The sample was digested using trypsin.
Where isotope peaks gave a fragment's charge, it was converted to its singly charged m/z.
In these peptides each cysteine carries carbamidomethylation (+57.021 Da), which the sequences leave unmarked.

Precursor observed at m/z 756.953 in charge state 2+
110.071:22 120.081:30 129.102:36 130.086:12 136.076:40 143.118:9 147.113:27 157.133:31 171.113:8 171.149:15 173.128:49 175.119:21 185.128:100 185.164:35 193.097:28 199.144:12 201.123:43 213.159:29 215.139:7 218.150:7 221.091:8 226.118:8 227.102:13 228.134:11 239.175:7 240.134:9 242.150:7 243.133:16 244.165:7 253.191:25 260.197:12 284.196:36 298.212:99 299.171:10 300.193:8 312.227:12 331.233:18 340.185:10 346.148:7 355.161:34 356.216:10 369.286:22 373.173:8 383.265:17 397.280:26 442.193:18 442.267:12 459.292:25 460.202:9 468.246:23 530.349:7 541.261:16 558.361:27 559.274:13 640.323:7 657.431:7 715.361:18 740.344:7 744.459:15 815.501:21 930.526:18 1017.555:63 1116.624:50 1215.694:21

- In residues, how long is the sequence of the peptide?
  Residues: 15.

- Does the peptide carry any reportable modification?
  None.

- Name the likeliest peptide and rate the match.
  LAIVVSDASVVQALK
Confidence in the match: 99%

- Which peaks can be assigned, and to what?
  129.10 -> y1-H2O, 130.09 -> y1-NH3, 147.11 -> y1, 157.13 -> a2, 171.15 -> int. VV-CO, 185.13 -> b2, 185.16 -> int. IV-CO, 199.14 -> int. VV, 213.16 -> int. IV, 228.13 -> int. VQ, 260.20 -> y2, 284.20 -> int. AIV, 298.21 -> b3, 299.17 -> int. VQA, 312.23 -> int. IVV, 331.23 -> y3, 369.29 -> a4, 373.17 -> int. VSDA, 383.27 -> int. AIVV, 397.28 -> b4, 442.27 -> y4-NH3, 459.29 -> y4, 558.36 -> y5, 657.43 -> y6, 744.46 -> y7, 815.50 -> y8, 930.53 -> y9, 1017.56 -> y10, 1116.62 -> y11, 1215.69 -> y12

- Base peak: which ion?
  The annotation at m/z 185.128 is b2, which stands for the first 2 residues (LA), charge 1+.